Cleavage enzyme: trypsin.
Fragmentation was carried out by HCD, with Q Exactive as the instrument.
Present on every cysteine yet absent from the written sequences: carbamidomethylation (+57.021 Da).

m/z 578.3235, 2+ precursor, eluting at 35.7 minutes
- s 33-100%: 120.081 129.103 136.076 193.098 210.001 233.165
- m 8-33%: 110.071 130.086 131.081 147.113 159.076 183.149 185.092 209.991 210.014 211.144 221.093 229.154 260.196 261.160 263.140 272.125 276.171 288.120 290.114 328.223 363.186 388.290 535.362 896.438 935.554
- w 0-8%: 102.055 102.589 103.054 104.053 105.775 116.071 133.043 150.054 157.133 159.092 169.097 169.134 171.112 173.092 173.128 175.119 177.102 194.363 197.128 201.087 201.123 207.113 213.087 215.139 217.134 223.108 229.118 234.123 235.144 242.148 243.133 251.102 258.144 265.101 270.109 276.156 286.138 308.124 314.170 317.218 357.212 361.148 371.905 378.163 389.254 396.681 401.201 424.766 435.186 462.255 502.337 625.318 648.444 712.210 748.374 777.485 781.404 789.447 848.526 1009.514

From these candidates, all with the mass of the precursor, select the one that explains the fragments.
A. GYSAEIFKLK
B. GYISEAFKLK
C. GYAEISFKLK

A (GYSAEIFKLK).

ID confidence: almost certain, 99%
Fragment matches:
  102.055 E immonium
  120.081 F immonium
  129.103 y(1)-H2O
  130.086 y(1)-NH3
  131.081 int. SA-CO
  136.076 Y immonium
  147.113 y(1)
  159.076 int. SA
  173.092 int. AE-CO
  193.098 a(2)
  201.087 int. AE
  215.139 int. EI-CO
  221.093 b(2)
  223.108 int. YS-CO
  243.133 int. EI
  251.102 int. YS
  260.196 y(2)
  270.109 int. SAE-H2O
  276.171 int. FK
  288.120 int. SAE
  290.114 b(3)-H2O
  308.124 b(3)
  314.170 int. AEI
  361.148 b(4)-H2O
  388.290 y(3)
  389.254 y(6)^2+
  401.201 int. SAEI
  424.766 y(7)^2+
  502.337 int. IFKL
  535.362 y(4)
  648.444 y(5)
  777.485 y(6)
  848.526 y(7)
  896.438 b(8)
  935.554 y(8)
Likely also present: FLDGVYVSEK (2+), giving b(2) 261.160, y(2) 276.156, y(3) 363.186, y(4) 462.255, y(5) 625.318, y(7) 781.404, y(9) 1009.514